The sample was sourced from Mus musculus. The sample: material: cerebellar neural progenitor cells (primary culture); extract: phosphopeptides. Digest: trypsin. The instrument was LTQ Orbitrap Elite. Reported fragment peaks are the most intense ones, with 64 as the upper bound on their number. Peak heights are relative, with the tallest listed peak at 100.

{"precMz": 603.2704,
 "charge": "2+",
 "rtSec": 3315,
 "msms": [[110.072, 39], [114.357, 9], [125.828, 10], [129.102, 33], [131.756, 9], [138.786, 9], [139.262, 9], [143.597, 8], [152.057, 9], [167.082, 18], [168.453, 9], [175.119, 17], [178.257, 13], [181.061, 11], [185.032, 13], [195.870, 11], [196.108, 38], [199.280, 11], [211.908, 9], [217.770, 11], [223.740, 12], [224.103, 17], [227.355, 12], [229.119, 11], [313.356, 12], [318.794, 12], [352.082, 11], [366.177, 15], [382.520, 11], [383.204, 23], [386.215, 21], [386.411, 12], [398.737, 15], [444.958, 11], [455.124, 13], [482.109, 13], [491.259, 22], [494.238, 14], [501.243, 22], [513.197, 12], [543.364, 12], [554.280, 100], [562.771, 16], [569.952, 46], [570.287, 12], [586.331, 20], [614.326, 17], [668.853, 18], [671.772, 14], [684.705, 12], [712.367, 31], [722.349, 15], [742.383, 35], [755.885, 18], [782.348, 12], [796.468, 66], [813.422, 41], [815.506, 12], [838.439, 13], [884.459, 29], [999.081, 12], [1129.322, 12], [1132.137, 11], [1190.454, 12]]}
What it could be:
  GS[Phospho]PAAQLDGGPR (high, 99%)
Modifications: phosphorylation on S2
Chemical formula: C46H77N16O20P
Theoretical neutral mass: 1204.5238 Da
Intensity explained: 31%
Cleavages seen: 8 of 11
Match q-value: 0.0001
Source protein: Peroxisomal biogenesis factor 39 (Pex39, Q9D727)
Protein's organism: Mus musculus
Neutral mass: 1204.526 Da
Annotation:
ion	m/z
y1	175.119
y4	386.215
y5	501.243
y6	614.326
y7	742.383
y8	813.422
y9	884.459
y10 2+	491.259
b3-H3PO4	224.103
b5-H3PO4	366.177
b6-H3PO4	494.238
b8-H3PO4	722.349
p-H3PO4 2+	554.280